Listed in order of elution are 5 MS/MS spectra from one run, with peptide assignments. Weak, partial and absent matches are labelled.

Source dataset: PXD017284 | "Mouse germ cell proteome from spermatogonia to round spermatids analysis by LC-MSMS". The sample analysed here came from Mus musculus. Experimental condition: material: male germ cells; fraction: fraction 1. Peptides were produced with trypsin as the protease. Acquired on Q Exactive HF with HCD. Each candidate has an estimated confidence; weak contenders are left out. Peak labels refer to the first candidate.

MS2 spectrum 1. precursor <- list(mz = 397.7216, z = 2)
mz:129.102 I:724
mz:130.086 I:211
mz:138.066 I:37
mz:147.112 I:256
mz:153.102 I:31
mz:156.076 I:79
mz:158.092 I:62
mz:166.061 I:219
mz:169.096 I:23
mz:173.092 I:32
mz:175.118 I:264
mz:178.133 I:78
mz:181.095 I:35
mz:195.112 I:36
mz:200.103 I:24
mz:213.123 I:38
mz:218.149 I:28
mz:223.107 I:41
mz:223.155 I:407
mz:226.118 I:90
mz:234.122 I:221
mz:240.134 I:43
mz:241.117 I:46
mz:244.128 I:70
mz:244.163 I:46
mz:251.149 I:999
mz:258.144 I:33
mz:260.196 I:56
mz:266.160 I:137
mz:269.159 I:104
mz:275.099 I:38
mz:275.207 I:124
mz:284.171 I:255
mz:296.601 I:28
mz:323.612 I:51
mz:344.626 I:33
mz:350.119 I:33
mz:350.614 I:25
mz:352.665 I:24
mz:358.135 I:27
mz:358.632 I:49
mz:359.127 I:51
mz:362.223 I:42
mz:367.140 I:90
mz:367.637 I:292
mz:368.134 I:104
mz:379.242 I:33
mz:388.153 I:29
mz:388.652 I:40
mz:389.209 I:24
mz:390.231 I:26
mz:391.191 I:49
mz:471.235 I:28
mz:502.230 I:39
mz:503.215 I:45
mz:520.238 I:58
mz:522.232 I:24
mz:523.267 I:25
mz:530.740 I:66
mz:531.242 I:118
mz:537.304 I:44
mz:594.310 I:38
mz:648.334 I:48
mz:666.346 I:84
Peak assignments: none made
Ranked matches: none found

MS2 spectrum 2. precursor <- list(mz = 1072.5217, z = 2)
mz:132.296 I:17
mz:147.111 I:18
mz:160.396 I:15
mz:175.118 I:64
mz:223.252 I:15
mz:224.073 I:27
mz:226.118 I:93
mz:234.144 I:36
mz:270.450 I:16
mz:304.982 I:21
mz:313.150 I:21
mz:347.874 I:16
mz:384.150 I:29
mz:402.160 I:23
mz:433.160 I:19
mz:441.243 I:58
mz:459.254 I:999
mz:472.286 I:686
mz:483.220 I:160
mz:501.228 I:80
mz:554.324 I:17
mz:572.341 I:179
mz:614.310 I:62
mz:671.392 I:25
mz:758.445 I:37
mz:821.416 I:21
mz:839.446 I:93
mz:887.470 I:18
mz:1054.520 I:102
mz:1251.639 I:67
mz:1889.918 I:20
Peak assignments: none made
Ranked matches: no reliable match

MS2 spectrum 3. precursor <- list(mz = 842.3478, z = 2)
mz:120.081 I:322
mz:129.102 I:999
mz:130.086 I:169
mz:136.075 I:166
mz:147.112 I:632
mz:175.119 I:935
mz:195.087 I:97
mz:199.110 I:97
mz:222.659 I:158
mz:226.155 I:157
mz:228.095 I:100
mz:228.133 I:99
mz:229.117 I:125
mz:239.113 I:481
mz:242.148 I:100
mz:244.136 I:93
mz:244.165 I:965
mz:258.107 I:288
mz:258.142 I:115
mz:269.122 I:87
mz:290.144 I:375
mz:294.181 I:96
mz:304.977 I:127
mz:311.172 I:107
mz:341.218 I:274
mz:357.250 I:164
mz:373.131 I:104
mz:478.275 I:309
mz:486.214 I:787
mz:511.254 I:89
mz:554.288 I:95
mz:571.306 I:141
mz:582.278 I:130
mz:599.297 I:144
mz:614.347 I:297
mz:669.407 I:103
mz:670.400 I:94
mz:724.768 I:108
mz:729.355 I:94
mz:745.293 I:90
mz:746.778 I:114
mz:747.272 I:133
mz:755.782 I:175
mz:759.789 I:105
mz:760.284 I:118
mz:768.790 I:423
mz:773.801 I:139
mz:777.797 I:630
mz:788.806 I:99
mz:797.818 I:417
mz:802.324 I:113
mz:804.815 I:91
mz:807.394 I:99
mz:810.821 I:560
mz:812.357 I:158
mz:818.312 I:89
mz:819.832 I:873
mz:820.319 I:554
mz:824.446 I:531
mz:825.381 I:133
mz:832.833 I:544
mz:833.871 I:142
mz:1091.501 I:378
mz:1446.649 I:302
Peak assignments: none made
Ranked matches: unassigned

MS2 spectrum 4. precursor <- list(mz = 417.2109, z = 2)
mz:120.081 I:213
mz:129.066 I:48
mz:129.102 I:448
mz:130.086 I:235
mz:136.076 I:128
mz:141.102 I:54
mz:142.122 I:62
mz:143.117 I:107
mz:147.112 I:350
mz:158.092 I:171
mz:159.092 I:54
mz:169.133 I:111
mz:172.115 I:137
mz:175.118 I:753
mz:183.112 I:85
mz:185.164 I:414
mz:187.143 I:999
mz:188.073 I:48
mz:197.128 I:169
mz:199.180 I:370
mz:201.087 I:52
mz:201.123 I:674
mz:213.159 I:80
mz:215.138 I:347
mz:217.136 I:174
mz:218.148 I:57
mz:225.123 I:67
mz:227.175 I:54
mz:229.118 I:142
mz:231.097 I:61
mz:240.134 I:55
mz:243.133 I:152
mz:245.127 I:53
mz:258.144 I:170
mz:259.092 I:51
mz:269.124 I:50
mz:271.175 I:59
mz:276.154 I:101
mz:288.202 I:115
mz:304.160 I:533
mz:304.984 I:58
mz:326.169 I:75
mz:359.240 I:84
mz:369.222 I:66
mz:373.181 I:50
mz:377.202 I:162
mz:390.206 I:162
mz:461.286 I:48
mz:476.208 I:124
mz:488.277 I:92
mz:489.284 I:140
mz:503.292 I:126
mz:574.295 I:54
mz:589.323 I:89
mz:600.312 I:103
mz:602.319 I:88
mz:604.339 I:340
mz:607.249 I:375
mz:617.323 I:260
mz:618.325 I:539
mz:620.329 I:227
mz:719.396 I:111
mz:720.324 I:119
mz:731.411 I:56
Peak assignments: 175.118 -> y_1, 304.160 -> y_2, 607.249 -> y_5, 199.180 -> a_2, 158.092 -> y_1-NH3, 476.208 -> y_4, 227.175 -> b_2
Ranked matches: {"LLMGDER": 0.75}

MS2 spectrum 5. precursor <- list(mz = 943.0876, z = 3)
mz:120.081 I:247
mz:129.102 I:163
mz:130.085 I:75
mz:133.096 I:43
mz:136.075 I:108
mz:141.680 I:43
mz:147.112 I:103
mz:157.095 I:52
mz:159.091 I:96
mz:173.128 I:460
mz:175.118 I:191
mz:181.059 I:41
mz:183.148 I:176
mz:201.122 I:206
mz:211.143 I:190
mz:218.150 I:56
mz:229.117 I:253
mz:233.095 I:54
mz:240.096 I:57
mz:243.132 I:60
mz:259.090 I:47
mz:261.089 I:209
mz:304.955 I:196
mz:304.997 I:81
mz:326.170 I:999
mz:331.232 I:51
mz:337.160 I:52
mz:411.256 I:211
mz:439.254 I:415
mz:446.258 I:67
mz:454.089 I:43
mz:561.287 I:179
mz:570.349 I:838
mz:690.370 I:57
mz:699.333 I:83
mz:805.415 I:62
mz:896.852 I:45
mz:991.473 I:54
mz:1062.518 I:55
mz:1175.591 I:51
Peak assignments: none made
Ranked matches: no confident match